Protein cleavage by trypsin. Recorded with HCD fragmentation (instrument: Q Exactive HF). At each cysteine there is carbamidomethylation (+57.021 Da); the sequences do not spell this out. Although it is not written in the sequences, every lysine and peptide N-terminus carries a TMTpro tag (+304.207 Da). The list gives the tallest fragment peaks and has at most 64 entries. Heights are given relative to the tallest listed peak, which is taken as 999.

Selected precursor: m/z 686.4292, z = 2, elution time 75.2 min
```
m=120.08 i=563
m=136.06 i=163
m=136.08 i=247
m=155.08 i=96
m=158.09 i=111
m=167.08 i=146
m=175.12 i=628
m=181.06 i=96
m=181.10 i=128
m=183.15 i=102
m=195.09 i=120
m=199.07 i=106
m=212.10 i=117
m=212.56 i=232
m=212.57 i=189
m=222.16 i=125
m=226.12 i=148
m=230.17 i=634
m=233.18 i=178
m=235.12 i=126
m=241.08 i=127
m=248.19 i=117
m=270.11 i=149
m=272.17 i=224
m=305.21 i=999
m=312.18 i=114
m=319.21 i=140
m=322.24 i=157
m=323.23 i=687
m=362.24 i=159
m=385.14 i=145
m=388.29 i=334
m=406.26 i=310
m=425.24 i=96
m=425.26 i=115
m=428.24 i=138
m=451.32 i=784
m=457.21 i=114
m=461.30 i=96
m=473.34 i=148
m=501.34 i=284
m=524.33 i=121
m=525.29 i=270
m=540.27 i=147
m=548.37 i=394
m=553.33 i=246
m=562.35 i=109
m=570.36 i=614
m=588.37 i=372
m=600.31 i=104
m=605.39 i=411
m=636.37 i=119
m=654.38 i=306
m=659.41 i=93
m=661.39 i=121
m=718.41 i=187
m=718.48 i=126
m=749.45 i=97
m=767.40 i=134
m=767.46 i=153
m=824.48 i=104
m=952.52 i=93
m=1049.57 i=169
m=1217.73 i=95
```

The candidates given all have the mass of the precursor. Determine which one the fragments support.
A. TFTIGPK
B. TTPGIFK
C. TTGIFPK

Choice A, TFTIGPK.

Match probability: 0.99
Peaks accounted for:
305.21,cleaved tag
451.32,y1
120.08,F immonium
605.39,y3
548.37,y2
588.37,y3-17
406.26,b1
654.38,b3
553.33,b2
767.46,b4
718.48,y4
636.37,b3-18
824.48,b5
749.45,b4-18